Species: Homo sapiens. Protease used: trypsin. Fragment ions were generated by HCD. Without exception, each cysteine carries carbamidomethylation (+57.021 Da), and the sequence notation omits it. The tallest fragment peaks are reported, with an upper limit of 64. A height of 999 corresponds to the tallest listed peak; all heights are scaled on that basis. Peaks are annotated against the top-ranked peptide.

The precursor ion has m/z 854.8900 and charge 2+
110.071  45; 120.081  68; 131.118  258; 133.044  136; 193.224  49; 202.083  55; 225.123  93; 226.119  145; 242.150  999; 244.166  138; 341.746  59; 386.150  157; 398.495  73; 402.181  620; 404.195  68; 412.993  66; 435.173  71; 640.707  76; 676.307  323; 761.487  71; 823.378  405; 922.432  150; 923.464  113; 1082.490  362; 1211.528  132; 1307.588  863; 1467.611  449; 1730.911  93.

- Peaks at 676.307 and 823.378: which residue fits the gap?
  The difference is 147.071, which corresponds to phenylalanine (F), residue mass 147.068.

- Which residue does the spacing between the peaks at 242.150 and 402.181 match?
  A gap of 160.031 fits cysteine (C) with carbamidomethylation, residue mass 160.031.

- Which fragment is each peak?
  244.166 y2, 404.195 y3, 676.307 y6, 823.378 y7, 1082.490 y9, 1307.588 y11, 1467.611 y12, 242.150 b2, 402.181 b3, 225.123 b2-NH3, 226.119 internal-PQ, 386.150 internal-QCP, 120.081 imm. F, 133.044 imm. C(cam)

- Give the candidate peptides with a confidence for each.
  LQCPQCVFGTNCPK
Estimated confidence: 90%

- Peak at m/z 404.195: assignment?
  Ion: y3. m/z: 404.195. Corresponds to the last 3 residues (CPK), charge 1+.

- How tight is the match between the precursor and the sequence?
  theoretical_mz=854.8838; error=+7.2 ppm.

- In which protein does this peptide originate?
  Zinc finger protein 644 (ZNF644, Q9H582), residues 496 to 509.